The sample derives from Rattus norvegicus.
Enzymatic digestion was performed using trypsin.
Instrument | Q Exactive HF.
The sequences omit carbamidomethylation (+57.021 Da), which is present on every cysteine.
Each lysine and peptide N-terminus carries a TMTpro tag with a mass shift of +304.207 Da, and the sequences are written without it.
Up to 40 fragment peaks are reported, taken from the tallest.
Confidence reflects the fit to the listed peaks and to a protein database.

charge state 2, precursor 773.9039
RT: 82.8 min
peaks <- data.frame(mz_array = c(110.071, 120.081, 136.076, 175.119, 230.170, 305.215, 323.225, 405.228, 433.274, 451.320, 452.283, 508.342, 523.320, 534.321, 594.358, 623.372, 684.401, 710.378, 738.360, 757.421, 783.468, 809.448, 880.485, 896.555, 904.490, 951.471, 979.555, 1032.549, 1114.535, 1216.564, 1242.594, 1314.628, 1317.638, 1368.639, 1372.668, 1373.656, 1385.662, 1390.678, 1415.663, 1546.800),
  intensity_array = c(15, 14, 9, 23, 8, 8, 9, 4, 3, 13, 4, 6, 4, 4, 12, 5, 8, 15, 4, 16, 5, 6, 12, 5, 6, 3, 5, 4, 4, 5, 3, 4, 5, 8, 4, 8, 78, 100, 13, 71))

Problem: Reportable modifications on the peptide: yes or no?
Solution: No, none.

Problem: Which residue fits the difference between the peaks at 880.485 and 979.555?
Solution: Observed difference: 99.070. Matching residue: valine (V). Residue mass: 99.068.

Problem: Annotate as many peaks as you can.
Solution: 175.119 y1 | 738.360 y6 | 951.471 y8 | 1114.535 y9 | 433.274 b2 | 710.378 b4 | 809.448 b5 | 880.485 b6 | 979.555 b7 | 1546.800 parent | 120.081 immonium F | 136.076 immonium Y | 305.215 intact tag

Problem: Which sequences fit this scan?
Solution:
  GAYNVAVMFDR [99%]